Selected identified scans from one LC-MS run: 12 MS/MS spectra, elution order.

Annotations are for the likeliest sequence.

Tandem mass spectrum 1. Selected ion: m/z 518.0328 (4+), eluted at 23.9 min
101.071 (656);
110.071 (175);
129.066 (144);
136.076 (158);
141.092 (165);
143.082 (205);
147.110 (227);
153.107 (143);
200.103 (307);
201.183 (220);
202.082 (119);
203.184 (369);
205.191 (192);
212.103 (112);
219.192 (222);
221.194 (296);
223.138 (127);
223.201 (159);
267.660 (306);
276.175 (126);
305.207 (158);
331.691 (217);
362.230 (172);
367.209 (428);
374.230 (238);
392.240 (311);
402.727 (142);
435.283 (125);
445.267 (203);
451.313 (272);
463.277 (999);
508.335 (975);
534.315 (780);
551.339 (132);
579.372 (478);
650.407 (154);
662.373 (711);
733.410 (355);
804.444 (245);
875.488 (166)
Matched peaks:
y1 451.313
y2 508.335
y3 579.372
y4 650.407
b1 392.240
b2 463.277
b3 534.315
b4 662.373
b5 733.410
b6 804.444
b7 875.488
b2-H2O 445.267
a2 435.283
AG internal 129.066
AA internal 143.082
AQ internal 200.103
NS internal 202.082
Q immonium 101.071
Top candidate: [iTRAQ8plex]-SAAQAAAQTNSNAAGK[iTRAQ8plex]
Conf.: firm, 99%
Monoisotopic mass: 2068.1123 Da; Cleavages seen: 11 of 15; Precursor neutral mass: 2068.102 Da; Residues whose order the peaks leave open: Q8-N12

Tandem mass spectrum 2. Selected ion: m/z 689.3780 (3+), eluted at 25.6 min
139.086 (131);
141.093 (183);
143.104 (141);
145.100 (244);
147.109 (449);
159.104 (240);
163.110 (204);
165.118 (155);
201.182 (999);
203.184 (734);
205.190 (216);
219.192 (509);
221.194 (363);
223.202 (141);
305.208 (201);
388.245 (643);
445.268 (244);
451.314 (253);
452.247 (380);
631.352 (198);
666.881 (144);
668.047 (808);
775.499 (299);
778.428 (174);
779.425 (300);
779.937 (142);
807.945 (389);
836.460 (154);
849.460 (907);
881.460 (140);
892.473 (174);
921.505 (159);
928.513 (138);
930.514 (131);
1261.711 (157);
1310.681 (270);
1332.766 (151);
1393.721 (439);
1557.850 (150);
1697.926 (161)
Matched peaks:
y1 451.314
y4 775.499
y9 1261.711
y9++ 631.352
y10 1332.766
y10++ 666.881
y13 1557.850
y13++ 779.425
y14++ 807.945
b1 452.247
b2-CH4SO 445.268
prec-CH4SO+++ 668.047
Top candidate: [iTRAQ8plex]-M[Oxidation]GPGAASGGERPNLK[iTRAQ8plex]
Conf.: good, 90%
Monoisotopic mass: 2065.1200 Da; Cleavages seen: 6 of 14; Precursor neutral mass: 2065.112 Da; Residues whose order the peaks leave open: P3-A5, S7-R11, P12-L14

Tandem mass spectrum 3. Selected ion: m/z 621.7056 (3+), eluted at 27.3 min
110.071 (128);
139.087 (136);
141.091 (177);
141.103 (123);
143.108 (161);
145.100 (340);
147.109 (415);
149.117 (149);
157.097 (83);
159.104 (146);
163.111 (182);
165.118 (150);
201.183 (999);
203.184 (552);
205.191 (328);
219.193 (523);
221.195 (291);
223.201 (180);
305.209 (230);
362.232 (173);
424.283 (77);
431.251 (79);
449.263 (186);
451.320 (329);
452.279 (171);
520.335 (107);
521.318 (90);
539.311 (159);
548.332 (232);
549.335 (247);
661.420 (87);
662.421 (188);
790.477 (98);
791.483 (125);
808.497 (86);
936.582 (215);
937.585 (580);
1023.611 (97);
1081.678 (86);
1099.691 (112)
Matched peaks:
y1 451.320
b1 452.279
b2 539.311
y4-NH3 1081.678
a1 424.283
Top candidate: [iTRAQ8plex]-FSPENTK[iTRAQ8plex]K[iTRAQ8plex]
Conf.: good, 90%
Monoisotopic mass: 1862.1030 Da; Cleavages seen: 3 of 7; Source protein: Antithrombin-III (SERPINC1, A0A452E4U5); Position in protein: 262-269; Precursor neutral mass: 1862.095 Da; Residues whose order the peaks leave open: P3-K7

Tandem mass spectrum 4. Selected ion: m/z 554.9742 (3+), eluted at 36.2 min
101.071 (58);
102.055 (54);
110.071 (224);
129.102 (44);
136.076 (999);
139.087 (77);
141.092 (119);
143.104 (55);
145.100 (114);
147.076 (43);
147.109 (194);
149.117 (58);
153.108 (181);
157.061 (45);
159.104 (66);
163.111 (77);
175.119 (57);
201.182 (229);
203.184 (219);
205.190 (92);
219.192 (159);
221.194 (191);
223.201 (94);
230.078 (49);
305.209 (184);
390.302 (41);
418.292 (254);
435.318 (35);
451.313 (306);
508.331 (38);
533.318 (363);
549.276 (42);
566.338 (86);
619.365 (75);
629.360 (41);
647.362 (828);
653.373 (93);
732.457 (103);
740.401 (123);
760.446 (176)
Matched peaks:
y1 451.313
y2 566.338
y3 653.373
y4 740.401
b1 418.292
b2 533.318
b3 647.362
b4 760.446
a1 390.302
a3 619.365
Y immonium 136.076
intact tag 305.209
Top candidate: [iTRAQ8plex]-LDNIYSSDK[iTRAQ8plex]
Conf.: firm, 99%
Monoisotopic mass: 1661.9086 Da; Cleavages seen: 8 of 8; Source protein: Apolipoprotein B (APOB, A0A452EWI1); Position in protein: 1813-1821; Precursor neutral mass: 1661.901 Da; Residues whose order the peaks leave open: none

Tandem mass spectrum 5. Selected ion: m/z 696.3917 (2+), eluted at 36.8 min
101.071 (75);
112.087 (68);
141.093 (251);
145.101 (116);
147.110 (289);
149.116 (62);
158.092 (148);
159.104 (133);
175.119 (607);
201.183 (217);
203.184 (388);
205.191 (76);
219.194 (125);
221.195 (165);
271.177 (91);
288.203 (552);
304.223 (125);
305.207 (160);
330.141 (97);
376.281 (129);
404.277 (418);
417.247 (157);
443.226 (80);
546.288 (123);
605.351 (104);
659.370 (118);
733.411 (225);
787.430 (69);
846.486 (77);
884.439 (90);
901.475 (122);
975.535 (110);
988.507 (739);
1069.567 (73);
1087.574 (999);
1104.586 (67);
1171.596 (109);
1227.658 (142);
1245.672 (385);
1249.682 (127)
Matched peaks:
y1 175.119
y2 288.203
y3 417.247
y4 546.288
y5 659.370
y6 787.430
y7 901.475
y8 988.507
b1 404.277
b3 605.351
b4 733.411
b5 846.486
b6 975.535
b7 1104.586
y1-NH3 158.092
y2-NH3 271.177
y7-NH3 884.439
a1 376.281
SNQ internal 330.141
SNQL internal 443.226
Q immonium 101.071
R-NH3 immonium 112.087
Top candidate: [iTRAQ8plex]-VSNQLEELR
Conf.: firm, 99%
Monoisotopic mass: 1390.7723 Da; Cleavages seen: 8 of 8; Precursor neutral mass: 1390.769 Da; Residues whose order the peaks leave open: none

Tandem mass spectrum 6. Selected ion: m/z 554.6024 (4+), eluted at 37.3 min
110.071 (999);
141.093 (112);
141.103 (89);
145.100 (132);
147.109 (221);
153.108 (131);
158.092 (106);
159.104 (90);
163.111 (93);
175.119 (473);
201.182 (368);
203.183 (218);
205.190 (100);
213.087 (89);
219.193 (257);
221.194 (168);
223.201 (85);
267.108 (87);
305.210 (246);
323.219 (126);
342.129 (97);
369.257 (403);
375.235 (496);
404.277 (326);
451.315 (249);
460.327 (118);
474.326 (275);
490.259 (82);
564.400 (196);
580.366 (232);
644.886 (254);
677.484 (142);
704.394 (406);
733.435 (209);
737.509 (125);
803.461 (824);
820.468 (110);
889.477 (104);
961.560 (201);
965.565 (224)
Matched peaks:
y1 451.315
y2 564.400
y3 677.484
b1 737.509
b1++ 369.257
b3++ 474.326
b5++ 580.366
b6++ 644.886
PDE internal 342.129
H immonium 110.071
intact tag 305.210
Top candidate: [iTRAQ8plex]-K[iTRAQ8plex]PIPDEHLILK[iTRAQ8plex]
Conf.: firm, 99%
Monoisotopic mass: 2214.3868 Da; Cleavages seen: 7 of 10; Precursor neutral mass: 2214.380 Da; Residues whose order the peaks leave open: P2-I3, P4-D5, H7-L8

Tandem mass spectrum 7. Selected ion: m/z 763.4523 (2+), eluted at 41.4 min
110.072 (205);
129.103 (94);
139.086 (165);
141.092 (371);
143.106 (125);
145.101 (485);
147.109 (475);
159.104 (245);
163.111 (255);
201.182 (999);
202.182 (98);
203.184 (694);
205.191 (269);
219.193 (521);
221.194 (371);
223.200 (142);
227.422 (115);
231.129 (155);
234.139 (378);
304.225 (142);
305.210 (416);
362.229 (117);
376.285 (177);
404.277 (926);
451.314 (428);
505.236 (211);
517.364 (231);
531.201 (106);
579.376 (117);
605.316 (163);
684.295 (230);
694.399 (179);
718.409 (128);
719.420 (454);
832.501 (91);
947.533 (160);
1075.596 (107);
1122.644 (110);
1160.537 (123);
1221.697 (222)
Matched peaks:
y1 451.314
y2 579.376
y3 694.399
y7 1122.644
b1 404.277
b2 517.364
b4 719.420
b5 832.501
b6 947.533
b7 1075.596
a1 376.285
intact tag 305.210
Top candidate: [iTRAQ8plex]-VLSDLDQK[iTRAQ8plex]
Conf.: firm, 99%
Monoisotopic mass: 1524.8973 Da; Cleavages seen: 6 of 7; Source protein: Tyrosine-protein phosphatase non-receptor type 23 (PTPN23, A0A452E193); Position in protein: 643-650; Precursor neutral mass: 1524.890 Da; Residues whose order the peaks leave open: S3-D4

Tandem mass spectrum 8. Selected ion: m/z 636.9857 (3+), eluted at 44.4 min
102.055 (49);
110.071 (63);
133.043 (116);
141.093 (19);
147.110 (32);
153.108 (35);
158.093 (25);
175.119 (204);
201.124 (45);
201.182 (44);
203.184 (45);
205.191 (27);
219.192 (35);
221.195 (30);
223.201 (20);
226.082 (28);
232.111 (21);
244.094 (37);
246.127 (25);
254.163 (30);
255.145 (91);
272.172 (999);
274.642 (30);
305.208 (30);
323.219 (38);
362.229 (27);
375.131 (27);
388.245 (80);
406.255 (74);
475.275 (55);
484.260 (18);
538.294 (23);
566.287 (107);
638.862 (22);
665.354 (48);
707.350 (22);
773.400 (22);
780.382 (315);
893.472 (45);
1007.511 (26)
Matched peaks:
y1 175.119
y2 272.172
y6 773.400
b1 406.255
b2 566.287
b3 665.354
b4 780.382
b5 893.472
b6 1007.511
y1-NH3 158.093
y2-H2O 254.163
y2-NH3 255.145
a2 538.294
NE-H2O internal 226.082
NE internal 244.094
C[Carbamidomethyl]VD internal 375.131
E immonium 102.055
C(cam) immonium 133.043
Top candidate: [iTRAQ8plex]-TC[Carbamidomethyl]VDINEC[Carbamidomethyl]LLDPR
Conf.: firm, 99%
Monoisotopic mass: 1907.9388 Da; Cleavages seen: 9 of 12; Precursor neutral mass: 1907.935 Da; Residues whose order the peaks leave open: C8-D11

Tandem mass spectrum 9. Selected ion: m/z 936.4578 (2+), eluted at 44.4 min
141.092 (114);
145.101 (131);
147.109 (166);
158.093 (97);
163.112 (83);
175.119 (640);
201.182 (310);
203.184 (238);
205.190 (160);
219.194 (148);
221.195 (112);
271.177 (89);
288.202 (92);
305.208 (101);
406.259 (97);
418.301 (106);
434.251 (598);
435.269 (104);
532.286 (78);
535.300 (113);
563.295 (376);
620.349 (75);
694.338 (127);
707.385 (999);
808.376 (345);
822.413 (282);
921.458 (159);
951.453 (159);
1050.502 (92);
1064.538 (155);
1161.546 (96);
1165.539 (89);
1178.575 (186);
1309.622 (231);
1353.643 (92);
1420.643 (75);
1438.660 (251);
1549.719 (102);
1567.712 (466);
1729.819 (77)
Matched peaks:
y1 175.119
y2 288.202
y3 435.269
y5 620.349
y6 707.385
y7 822.413
y8 951.453
y9 1064.538
y10 1178.575
y11 1309.622
y12 1438.660
b1 434.251
b2 563.295
b3 694.338
b4 808.376
b5 921.458
b6 1050.502
b7 1165.539
y1-NH3 158.093
y2-NH3 271.177
y4-NH3 532.286
y10-NH3 1161.546
b10-NH3 1420.643
b11-NH3 1567.712
a1 406.259
a2 535.300
Top candidate: [iTRAQ8plex]-EEMNLEDSANFIR
Conf.: firm, 99%
Monoisotopic mass: 1870.9038 Da; Cleavages seen: 11 of 12; Precursor neutral mass: 1870.901 Da; Residues whose order the peaks leave open: A9-N10

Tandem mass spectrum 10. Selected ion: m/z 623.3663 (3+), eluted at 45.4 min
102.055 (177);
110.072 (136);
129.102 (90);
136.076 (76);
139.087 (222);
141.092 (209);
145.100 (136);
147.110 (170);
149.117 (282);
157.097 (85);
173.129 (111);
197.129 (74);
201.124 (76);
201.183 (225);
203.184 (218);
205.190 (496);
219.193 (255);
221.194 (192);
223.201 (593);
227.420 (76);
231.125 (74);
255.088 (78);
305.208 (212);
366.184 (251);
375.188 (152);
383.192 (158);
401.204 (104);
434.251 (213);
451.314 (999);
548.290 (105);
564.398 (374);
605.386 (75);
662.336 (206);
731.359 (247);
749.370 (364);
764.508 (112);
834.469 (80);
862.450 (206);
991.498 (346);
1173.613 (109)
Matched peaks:
y1 451.314
y2 564.398
y4 764.508
b1 434.251
b2 548.290
b3 662.336
b4 749.370
b5 862.450
b6 991.498
b4-H2O 731.359
E immonium 102.055
intact tag 305.208
Top candidate: [iTRAQ8plex]-ENNSLEISLIK[iTRAQ8plex]
Conf.: firm, 99%
Monoisotopic mass: 1867.0876 Da; Cleavages seen: 9 of 10; Precursor neutral mass: 1867.077 Da; Residues whose order the peaks leave open: S8-L9

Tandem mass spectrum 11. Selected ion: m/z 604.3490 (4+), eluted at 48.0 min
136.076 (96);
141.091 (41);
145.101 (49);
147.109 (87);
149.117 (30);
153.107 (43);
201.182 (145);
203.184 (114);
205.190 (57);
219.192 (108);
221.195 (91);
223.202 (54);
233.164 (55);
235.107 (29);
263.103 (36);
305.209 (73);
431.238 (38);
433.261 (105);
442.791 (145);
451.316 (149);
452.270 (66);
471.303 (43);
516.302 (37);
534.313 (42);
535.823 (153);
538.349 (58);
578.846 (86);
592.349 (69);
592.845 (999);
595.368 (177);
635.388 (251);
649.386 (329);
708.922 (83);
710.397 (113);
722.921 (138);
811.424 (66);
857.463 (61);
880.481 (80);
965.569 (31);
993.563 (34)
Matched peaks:
y1 451.316
y2 538.349
y3 595.368
y4 710.397
y5 857.463
b2++ 442.791
b3++ 471.303
b4++ 535.823
b5++ 592.845
b6++ 649.386
b7++ 722.921
FD-CO internal 235.107
FD internal 263.103
intact tag 305.209
Top candidate: [iTRAQ8plex]-FK[iTRAQ8plex]GENIFIFDGSK[iTRAQ8plex]
Conf.: firm, 99%
Monoisotopic mass: 2413.3774 Da; Cleavages seen: 11 of 12; Precursor neutral mass: 2413.367 Da; Residues whose order the peaks leave open: F1-K2

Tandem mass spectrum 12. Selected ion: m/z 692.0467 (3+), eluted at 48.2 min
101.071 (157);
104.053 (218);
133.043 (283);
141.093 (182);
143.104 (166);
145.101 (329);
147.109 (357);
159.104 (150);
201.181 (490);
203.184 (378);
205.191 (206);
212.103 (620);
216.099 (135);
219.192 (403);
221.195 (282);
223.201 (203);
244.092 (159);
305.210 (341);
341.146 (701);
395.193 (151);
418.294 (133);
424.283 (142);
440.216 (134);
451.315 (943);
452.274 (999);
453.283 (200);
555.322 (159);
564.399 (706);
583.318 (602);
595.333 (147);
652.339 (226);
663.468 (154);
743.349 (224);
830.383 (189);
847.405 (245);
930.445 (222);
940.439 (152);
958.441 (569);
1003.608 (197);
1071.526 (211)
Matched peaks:
y1 451.315
y2 564.399
y3 663.468
y6 1003.608
b1 452.274
b2 583.318
b3 743.349
b4 830.383
b5 958.441
b6 1071.526
b5-H2O 940.439
a1 424.283
a2 555.322
a5 930.445
PN internal 212.103
SQ internal 216.099
NE internal 244.092
PNE internal 341.146
PNEV internal 440.216
Q immonium 101.071
M immonium 104.053
C(cam) immonium 133.043
intact tag 305.210
Top candidate: [iTRAQ8plex]-FMC[Carbamidomethyl]SQLPNEVLK[iTRAQ8plex]
Conf.: firm, 99%
Monoisotopic mass: 2073.1212 Da; Cleavages seen: 9 of 11; Precursor neutral mass: 2073.118 Da; Residues whose order the peaks leave open: P7-E9

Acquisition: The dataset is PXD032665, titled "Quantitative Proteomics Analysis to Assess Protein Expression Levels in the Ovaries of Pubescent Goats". In terms of species, the sample is from Capra hircus. The sample: strain: Anhui white goat; material: ovary; itraq mix: prepubertal and pubertal ovaries. Proteolytic enzyme: trypsin. Acquired on Q Exactive HF.